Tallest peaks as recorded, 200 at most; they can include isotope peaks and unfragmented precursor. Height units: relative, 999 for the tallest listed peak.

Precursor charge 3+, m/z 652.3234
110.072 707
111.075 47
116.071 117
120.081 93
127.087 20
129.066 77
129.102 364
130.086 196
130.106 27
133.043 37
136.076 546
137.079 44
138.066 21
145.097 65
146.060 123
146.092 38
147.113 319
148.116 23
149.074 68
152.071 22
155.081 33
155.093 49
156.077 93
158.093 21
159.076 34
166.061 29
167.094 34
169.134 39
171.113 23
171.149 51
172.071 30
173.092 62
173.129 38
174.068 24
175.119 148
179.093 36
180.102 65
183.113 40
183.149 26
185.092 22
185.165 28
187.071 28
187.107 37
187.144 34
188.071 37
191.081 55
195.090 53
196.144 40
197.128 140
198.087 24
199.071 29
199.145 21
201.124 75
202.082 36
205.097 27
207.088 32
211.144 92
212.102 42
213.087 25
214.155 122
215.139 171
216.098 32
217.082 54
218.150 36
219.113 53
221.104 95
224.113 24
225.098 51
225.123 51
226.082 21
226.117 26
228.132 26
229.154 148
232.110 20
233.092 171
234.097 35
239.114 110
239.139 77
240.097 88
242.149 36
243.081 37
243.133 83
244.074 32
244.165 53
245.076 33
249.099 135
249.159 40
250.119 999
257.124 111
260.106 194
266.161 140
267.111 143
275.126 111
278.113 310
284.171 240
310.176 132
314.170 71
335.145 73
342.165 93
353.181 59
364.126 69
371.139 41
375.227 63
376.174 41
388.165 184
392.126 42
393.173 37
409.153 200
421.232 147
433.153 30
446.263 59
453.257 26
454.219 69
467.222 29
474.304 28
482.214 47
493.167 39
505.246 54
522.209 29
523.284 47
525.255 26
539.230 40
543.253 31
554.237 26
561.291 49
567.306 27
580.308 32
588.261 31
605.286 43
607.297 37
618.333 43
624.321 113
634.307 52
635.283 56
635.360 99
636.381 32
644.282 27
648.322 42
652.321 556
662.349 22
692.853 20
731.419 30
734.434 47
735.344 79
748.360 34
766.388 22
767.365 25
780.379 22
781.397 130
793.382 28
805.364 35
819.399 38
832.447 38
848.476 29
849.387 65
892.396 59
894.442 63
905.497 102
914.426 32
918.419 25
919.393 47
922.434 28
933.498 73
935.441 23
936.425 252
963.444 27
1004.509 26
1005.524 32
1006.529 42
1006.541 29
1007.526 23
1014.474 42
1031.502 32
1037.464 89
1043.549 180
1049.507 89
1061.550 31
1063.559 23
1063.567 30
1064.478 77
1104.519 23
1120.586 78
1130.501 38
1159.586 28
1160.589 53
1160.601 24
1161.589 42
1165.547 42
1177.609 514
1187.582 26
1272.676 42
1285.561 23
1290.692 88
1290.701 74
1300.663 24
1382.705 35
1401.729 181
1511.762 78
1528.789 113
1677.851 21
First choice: NYMQQIGGGTGNVLTHHK
Posterior probability: 99%
Not ruled out: none
Elemental formula: C83H131N27O26S; Calculated monoisotopic mass: 1953.9479 Da; Explained intensity: 53%; Bond coverage: 14 of 17; Observed mass: 1953.948 Da
Fragment annotation: 250.119 = a2, 110.072 = imm(H), 652.321 = parent^3, 136.076 = imm(Y), 1177.609 = y12, 129.102 = y1-H2O, 147.113 = y1, 278.113 = b2, 284.171 = y2, 409.153 = b3, 130.086 = y1-NH3, 260.106 = b2-H2O, 388.165 = int. MQQ, 1401.729 = y14-NH3, 215.139 = int. LT, 421.232 = y3, 197.128 = int. LT-H2O, 266.161 = y2-H2O, 214.155 = int. QI-CO, 1528.789 = y15-H2O, 257.124 = int. QQ, 275.126 = int. HH, 239.114 = int. TH, 905.497 = y8, 635.360 = y5, 221.104 = int. TH-H2O, 1290.692 = y13, 1120.586 = y11, 892.396 = b8, 505.246 = y4-NH3, 1160.589 = y12-NH3, 523.284 = y10-H2O^2, 111.075 = imm(H)+i, 734.434 = y6, 137.079 = imm(Y)+i, 618.333 = y5-NH3, 1272.676 = y13-H2O, 392.126 = b3-NH3, 1161.589 = y12-NH3+i, 376.174 = int. THH, 242.149 = int. QI, 159.076 = int. GT, 187.144 = int. LT-CO, 216.098 = int. GGT, 580.308 = y12-H2O^2, 1063.567 = y10, 172.071 = int. GN, 848.476 = y7, 1006.541 = y9, 1159.586 = y12-H2O, 130.106 = y1-H2O+i, 228.132 = int. IGG, 453.257 = y8^2, 198.087 = int. GGT-H2O, 148.116 = y1+i, 171.113 = int. IG, 1677.851 = y16

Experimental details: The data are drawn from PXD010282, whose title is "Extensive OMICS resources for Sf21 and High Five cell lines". The study's record names Spodoptera frugiperda and Trichoplusia ni. Sample details: strain: Sf21; material: cells; extract: tryptic peptides, high pH reversed-phase prefractionated; method: MaxQuant Andromeda peak list, HCD FTMS. Proteins were digested with trypsin. The peak lists were processed by MaxQuant, which moves fragments of known charge to their 1+ m/z.